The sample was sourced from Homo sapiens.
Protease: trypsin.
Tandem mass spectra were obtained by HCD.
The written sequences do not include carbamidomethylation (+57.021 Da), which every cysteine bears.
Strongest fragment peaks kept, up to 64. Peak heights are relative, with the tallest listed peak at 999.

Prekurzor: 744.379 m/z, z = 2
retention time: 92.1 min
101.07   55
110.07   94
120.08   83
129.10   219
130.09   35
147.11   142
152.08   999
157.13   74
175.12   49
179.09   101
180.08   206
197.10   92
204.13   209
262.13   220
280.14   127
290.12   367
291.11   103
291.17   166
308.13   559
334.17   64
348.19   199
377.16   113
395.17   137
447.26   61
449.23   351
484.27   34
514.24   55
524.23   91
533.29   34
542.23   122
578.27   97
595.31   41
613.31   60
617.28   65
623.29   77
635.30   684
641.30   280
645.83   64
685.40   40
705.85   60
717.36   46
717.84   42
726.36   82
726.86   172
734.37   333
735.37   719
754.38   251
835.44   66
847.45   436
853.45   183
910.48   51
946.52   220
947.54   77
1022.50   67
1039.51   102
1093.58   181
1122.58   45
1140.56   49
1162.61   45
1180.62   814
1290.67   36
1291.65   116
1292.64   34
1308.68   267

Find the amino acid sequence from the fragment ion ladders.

With a charge of 2+, the precursor at m/z 744.379 amounts to 1486.743 Da as a neutral molecule.

Stepping through the y ions from the C-terminus, beginning from water plus a proton (19.018):
y1 147.11: +128.09 = K
y2 204.13: +57.02 = G
y3 291.17: +87.04 = S
y4 348.19: +57.02 = G
y5 449.23: +101.04 = T
y6 578.27: +129.04 = E
y7 635.30: +57.03 = G
y8 734.37: +99.07 = V
y9 847.45: +113.08 = L/I
y10 946.52: +99.07 = V
y11 1093.58: +147.06 = F
y12 1180.62: +87.04 = S
y13 1308.68: +128.06 = Q
MH+ minus the last y ion: 179.07 = H with the terminal +42.01

b series, read from the N-terminus, beginning at a proton (1.007):
b1 180.08: +179.07 = H with the terminal +42.01
b2 308.13: +128.05 = Q
b3 395.17: +87.04 = S
b4 542.23: +147.06 = F
b5 641.30: +99.07 = V
b6 754.38: +113.08 = L/I
b7 853.45: +99.07 = V
b8 910.48: +57.03 = G
b9 1039.51: +129.03 = E
b10 1140.56: +101.05 = T

matched_peptide = [Acetyl]-HQSFVLVGETGSGK; calculated_mass = 1486.742 Da. The steps do not tell L from I, so the letters chosen there are not shown by the ladders.

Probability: 99%
Labelled peaks: 101.07: immonium Q; 110.07: immonium H; 120.08: immonium F; 129.10: y1-H2O; 130.09: y1-NH3; 147.11: y1; 152.08: a1; 180.08: b1; 204.13: y2; 280.14: a2; 290.12: b2-H2O; 291.11: b2-NH3; 291.17: y3; 308.13: b2; 334.17: internal SFV; 348.19: y4; 377.16: b3-H2O; 395.17: b3; 449.23: y5; 514.24: a4; 524.23: b4-H2O; 542.23: b4; 578.27: y6; 613.31: a5; 623.29: b5-H2O; 635.30: y7; 641.30: b5; 645.83: y13-H2O²⁺; 734.37: y8; 735.37: precursor-H2O²⁺; 754.38: b6; 835.44: b7-H2O; 847.45: y9; 853.45: b7; 910.48: b8; 946.52: y10; 1022.50: b9-NH3; 1039.51: b9; 1093.58: y11; 1140.56: b10; 1162.61: y12-H2O; 1180.62: y12; 1290.67: y13-H2O; 1291.65: y13-NH3; 1308.68: y13